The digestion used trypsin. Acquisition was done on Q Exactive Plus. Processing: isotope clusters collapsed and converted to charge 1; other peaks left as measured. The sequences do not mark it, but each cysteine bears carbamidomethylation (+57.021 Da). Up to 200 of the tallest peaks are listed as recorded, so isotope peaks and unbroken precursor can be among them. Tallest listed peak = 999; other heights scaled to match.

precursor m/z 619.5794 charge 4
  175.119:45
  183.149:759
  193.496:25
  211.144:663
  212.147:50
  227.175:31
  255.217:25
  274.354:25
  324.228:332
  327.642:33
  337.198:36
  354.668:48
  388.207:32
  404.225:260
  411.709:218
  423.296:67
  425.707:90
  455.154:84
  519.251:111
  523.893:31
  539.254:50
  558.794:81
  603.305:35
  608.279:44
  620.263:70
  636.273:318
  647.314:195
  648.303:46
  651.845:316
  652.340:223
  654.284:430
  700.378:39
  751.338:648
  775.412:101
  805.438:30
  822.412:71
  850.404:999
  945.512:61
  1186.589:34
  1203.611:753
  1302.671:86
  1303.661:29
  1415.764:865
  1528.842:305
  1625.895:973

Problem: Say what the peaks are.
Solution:
mz,ion
175.119,y1
404.225,y4
519.251,y5
647.314,y6
775.412,y7
388.207,y7(2+)
945.512,y9
558.794,y11(2+)
1203.611,y12
1302.671,y13
651.845,y13(2+)
1415.764,y14
1528.842,y15
1625.895,y16
337.198,b3
539.254,b5
654.284,b6
327.642,b6(2+)
751.338,b7
850.404,b8
425.707,b8(2+)
1186.589,y12-17
636.273,b6-18
822.412,a8
183.149,int PL-28
211.144,int PL
227.175,int LL
324.228,int PLL
423.296,int VPLL
455.154,int HSDD
212.147,int PL 13C

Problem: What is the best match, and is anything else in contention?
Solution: KAHSDDPVPLLVSGNGIKQDASAR (near certain, 99%)